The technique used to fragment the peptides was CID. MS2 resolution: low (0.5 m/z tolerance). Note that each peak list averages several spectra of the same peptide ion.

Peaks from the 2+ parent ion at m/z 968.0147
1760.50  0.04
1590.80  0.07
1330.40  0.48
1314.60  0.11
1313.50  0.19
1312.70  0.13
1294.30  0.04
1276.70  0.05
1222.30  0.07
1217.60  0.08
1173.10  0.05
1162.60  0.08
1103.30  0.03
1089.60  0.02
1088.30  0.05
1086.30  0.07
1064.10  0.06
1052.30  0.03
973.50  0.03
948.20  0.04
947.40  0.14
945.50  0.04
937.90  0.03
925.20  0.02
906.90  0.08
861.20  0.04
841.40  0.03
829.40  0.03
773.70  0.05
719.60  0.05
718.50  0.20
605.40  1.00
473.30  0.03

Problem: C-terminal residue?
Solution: R = arginine.

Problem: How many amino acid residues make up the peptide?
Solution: Residue count: 17.

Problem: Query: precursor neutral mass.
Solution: 1934.015 Da = 2 × (m/z − 1.00728).

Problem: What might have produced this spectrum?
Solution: FLDAVLNSIDEIPYGIR
P(correct): 99%

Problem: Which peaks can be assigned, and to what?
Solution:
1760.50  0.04 unassigned
1590.80  0.07 b14
1330.40  0.48 b12
1314.60  0.11 b12-NH3 iso1
1313.50  0.19 b12-NH3
1312.70  0.13 b12-H2O
1294.30  0.04 unassigned
1276.70  0.05 y11
1222.30  0.07 unassigned
1217.60  0.08 b11
1173.10  0.05 unassigned
1162.60  0.08 y10
1103.30  0.03 unassigned
1089.60  0.02 unassigned
1088.30  0.05 unassigned
1086.30  0.07 unassigned
1064.10  0.06 unassigned
1052.30  0.03 unassigned
973.50  0.03 b9
948.20  0.04 unassigned
947.40  0.14 unassigned
945.50  0.04 unassigned
937.90  0.03 unassigned
925.20  0.02 unassigned
906.90  0.08 unassigned
861.20  0.04 unassigned
841.40  0.03 unassigned
829.40  0.03 unassigned
773.70  0.05 unassigned
719.60  0.05 y6 iso1
718.50  0.20 y6
605.40  1.00 y5
473.30  0.03 unassigned